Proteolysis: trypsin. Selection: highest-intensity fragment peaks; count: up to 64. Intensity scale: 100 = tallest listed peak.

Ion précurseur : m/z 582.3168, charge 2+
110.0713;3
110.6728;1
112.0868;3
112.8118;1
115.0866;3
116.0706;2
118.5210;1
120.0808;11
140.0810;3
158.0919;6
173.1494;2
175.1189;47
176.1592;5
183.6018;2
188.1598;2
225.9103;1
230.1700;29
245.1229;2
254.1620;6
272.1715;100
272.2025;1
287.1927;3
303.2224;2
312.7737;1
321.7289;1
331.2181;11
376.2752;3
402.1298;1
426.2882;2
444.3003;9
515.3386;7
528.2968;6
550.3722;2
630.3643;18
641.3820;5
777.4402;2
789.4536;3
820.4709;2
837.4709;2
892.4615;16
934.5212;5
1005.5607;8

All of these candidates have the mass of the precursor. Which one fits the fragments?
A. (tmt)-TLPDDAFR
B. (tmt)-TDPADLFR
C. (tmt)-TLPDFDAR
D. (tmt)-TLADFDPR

Candidate D: (tmt)-TLADFDPR.

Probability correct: 0.99
Fragment annotation: 112.0868 [immonium R-17], 120.0808 [immonium F], 158.0919 [y1-17], 175.1189 [y1], 230.1700 [cleaved tag], 254.1620 [y2-18], 272.1715 [y2], 303.2224 [a1], 331.2181 [b1], 426.2882 [b2-18], 444.3003 [b2], 515.3386 [b3], 630.3643 [b4], 777.4402 [b5], 892.4615 [b6]